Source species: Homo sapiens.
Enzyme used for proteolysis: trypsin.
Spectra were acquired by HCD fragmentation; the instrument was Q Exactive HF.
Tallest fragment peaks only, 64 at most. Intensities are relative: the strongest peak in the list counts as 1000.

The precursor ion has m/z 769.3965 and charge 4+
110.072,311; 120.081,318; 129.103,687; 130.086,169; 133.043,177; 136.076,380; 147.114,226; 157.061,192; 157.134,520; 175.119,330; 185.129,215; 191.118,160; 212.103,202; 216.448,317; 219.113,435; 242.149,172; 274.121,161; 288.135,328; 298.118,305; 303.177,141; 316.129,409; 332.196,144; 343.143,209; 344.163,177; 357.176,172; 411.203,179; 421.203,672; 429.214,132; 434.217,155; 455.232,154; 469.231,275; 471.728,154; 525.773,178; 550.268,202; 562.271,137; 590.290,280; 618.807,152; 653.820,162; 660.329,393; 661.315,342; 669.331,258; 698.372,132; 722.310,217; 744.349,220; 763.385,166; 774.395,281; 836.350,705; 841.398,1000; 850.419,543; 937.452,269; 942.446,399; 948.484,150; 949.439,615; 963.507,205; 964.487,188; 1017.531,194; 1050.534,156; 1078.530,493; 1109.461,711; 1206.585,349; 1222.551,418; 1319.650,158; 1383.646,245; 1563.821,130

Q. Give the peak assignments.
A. 841.398: y(8); 129.103: y(1)-H2O; 421.203: y(8)²⁺; 157.134: a(2); 942.446: y(9); 660.329: b(12)-H2O²⁺; 136.076: immonium Y; 661.315: b(6); 110.072: immonium H; 774.395: b(7); 590.290: b(10)²⁺; 469.231: b(8)²⁺; 937.452: b(8); 669.331: b(12)²⁺; 1383.646: y(13); 147.114: y(1); 744.349: y(7); 185.129: b(2); 343.143: internal-PNM; 212.103: internal-PN; 550.268: y(5); 1017.531: b(18)²⁺; 525.773: b(9)²⁺; 344.163: y(6)²⁺; 130.086: y(1)-NH3; 1319.650: b(12)-H2O; 1050.534: b(9); 471.728: y(9)²⁺; 618.807: b(11)²⁺; 948.484: y(18)²⁺; 429.214: internal-MVTP; 1563.821: b(14)

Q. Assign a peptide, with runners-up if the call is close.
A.
1. ALSDHHIYLEGTLLKPNMVTPGHACTQK - confident, 99%

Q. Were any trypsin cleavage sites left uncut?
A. Count: 0.